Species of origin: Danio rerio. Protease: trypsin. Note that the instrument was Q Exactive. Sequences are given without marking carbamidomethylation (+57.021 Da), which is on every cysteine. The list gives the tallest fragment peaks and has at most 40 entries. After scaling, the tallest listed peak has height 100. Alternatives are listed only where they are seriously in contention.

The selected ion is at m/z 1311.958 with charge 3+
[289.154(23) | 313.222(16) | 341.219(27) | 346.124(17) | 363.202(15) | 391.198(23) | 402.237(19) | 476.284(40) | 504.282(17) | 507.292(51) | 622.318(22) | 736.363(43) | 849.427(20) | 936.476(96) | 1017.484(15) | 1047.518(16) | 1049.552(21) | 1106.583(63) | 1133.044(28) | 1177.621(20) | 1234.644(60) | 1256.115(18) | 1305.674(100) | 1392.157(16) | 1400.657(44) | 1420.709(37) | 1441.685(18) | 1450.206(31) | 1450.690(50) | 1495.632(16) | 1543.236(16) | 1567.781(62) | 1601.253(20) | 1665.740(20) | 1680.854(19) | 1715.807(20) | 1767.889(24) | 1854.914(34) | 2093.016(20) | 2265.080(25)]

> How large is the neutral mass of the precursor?
The m/z less the proton mass (1.00728), all multiplied by 3, is 3932.852 Da.

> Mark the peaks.
507.292 -> y4; 622.318 -> y5; 736.363 -> y6; 936.476 -> y8; 1049.552 -> y9; 1106.583 -> y10; 1177.621 -> y11; 1234.644 -> y12; 1305.674 -> y13; 1420.709 -> y14; 1567.781 -> y15; 1680.854 -> y16; 1767.889 -> y17; 1854.914 -> y18; 2093.016 -> y20; 2265.080 -> y22; 1133.044 -> y22^2+; 1256.115 -> y24^2+; 1400.657 -> y27^2+; 1450.206 -> y28^2+; 1715.807 -> y33^2+; 341.219 -> b4; 504.282 -> b5; 1543.236 -> b31^2+; 1392.157 -> y27-17^2+; 1441.685 -> y28-17^2+; 1017.484 -> b10-18; 313.222 -> a4; 476.284 -> a5; 346.124 -> int. TED

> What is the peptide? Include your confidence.
GILGYTEDSVVSSDFVGDTHSSIFDAGAGISLNDNFVK (0.99)

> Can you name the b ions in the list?
b4, b5 and b31.

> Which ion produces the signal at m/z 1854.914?
The ion at m/z 1854.914 is y18, corresponding to the last 18 residues (SSIFDAGAGISLNDNFVK), charge 1+.